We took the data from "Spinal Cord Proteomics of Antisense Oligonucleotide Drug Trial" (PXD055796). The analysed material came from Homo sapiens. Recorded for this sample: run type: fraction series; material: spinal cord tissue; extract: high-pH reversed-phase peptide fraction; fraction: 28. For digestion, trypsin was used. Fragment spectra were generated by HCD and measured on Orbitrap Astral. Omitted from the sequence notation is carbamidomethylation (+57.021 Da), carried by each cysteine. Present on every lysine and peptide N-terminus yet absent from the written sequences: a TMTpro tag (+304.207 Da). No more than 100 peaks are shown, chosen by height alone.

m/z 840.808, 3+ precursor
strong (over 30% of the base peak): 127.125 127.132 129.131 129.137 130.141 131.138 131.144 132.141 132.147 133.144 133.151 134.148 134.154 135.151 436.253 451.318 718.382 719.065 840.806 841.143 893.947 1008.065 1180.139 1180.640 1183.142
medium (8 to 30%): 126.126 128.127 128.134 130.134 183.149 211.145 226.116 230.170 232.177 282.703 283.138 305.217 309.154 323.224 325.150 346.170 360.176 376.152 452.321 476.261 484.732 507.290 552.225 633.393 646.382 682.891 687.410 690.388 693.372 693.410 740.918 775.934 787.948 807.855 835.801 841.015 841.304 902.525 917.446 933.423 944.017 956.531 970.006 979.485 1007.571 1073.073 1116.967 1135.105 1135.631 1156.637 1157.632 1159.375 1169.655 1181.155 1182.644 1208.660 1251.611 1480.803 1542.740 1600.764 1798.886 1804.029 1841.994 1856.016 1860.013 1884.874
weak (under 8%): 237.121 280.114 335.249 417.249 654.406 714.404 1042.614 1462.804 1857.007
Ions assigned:
451.318	y1 +K
282.703	y2^2 +L
682.891	y9^2
1007.571	y15^2
436.253	b1 +M
507.290	b2 +A
718.382	b4 +PN
1156.637	b8
1462.804	y10-17
787.948	y11-18^2
970.006	b15-18^2
690.388	a4
840.806	parent^3
126.126	reporter ion
127.125	reporter ion
127.132	reporter ion
128.127	reporter ion
128.134	reporter ion
129.131	reporter ion
129.137	reporter ion
130.134	reporter ion
130.141	reporter ion
131.138	reporter ion
131.144	reporter ion
132.141	reporter ion
132.147	reporter ion
133.144	reporter ion
133.151	reporter ion
134.148	reporter ion
134.154	reporter ion
135.151	reporter ion
452.321	y1+i
841.143	parent^3+i
1157.632	b8+i
First choice: MAPNPLLDTMRPDSLLK, probable
Molecular formula: C99[13C]14H192N24[15N]4O31S2
Calculated monoisotopic mass: 2519.4101 Da
Protein's organism: Homo sapiens